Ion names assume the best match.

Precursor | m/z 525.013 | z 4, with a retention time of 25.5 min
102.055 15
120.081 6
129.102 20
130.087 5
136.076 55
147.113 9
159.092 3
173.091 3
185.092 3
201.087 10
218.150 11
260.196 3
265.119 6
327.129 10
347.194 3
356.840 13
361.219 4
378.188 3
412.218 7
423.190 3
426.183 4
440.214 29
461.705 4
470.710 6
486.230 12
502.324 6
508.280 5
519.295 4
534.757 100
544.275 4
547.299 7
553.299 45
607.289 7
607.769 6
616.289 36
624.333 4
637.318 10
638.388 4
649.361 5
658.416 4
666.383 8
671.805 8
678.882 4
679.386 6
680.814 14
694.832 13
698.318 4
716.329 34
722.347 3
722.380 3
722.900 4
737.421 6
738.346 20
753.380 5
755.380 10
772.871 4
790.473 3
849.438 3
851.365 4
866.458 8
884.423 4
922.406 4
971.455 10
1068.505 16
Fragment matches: y9^2 (534.757), immonium Y (136.076), b5 (553.299), y10^2 (616.289), y12^2 (716.329), b4 (440.214), y1-H2O (129.102), y9 (1068.505), immonium E (102.055), y11^2 (680.814), y9^3 (356.840), y8^2 (486.230), y2 (218.150), y8 (971.455), int. AE (201.087), int. PDN (327.129), y6 (755.380), y1 (147.113), y11-H2O^2 (671.805), b8 (866.458), b6 (666.383), a4 (412.218), y10-H2O^2 (607.289), b7 (737.421), b6-NH3 (649.361), y1-NH3 (130.087), int. PDNLLA (624.333), a6 (638.388), y13^2 (772.871), y7 (884.423), int. PS (185.092), int. AE-CO (173.091), b8-NH3 (849.438), y3 (347.194), b4-NH3 (423.190)
Best hit: LPDNLLAEYPSEHRDEAK (near certain, 99%)
Chemical formula: C91H141N25O32
Theoretical neutral mass: 2096.0174 Da
Backbone bonds with an ion: 12 of 17
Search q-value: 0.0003
Source protein: S-adenosylmethionine:tRNA ribosyltransferase-isomerase (queA, F0RDQ5)
Protein's organism: Cellulophaga lytica
Measured neutral mass: 2096.023 Da
Cleavage: one end was not made by the enzyme
Order taken from the database: L1-N4, H13-D15

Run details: Species listed for the study: Cellulophaga lytica and Pseudosulfitobacter pseudonitzschiae. Sample conditions: material: cells from agar colonies; medium: RMAR agar (1.2% agar). Enzyme used for proteolysis: trypsin. Spectra from Orbitrap Exploris 480, fragmentation method HCD.